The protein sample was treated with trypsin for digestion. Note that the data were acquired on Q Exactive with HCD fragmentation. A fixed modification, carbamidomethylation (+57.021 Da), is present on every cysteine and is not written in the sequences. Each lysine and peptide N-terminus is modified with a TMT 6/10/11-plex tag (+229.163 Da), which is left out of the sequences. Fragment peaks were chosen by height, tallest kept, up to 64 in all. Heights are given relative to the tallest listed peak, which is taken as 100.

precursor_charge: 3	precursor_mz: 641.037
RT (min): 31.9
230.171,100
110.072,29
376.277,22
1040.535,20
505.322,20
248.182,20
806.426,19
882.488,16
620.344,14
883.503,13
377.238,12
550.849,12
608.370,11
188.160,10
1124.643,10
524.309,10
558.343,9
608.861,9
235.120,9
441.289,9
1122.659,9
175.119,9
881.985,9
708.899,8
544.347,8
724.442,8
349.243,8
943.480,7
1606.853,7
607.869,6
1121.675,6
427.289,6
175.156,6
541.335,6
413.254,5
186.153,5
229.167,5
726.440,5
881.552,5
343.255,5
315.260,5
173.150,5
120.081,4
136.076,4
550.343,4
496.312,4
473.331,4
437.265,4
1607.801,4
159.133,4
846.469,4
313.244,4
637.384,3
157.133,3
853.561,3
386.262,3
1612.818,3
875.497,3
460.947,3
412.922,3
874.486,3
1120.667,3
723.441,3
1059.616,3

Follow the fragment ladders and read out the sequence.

The precursor has m/z 641.037 and charge 3+, which gives a neutral mass of 1920.089 Da.

y ladder, read from the C-terminal end, beginning with water plus a proton (19.018):
y1 376.277: +357.259 = K(+229.16)
y2 505.322: +129.045 = E
y3 620.344: +115.022 = D
y4 806.426: +186.082 = W
y5 943.480: +137.054 = H
y6 1040.535: +97.055 = P
Whole peptide (MH+) minus the last y ion: 880.56 = residues left unassigned

b ladder, starting at 1.007 for a proton, read from the N-terminus:
b1 377.238: +376.231 = F with the terminal +229.16
b2 524.309: +147.071 = F
b3 881.552: +357.243 = K(+229.16)

The sequence assigned to this spectrum is FFKPHWDEK, and its computed mass is 1920.087 Da.

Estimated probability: 0.99
What each peak is: immonium H 110.072, immonium F 120.081, whole tag 230.171, a1 349.243, y1 376.277, b1 377.238, b3^2 441.289, a2 496.312, y2 505.322, b2 524.309, b5^2 558.343, y3 620.344, b7^2 708.899, y4 806.426, a3 853.561, b3 881.552, y5 943.480, y6 1040.535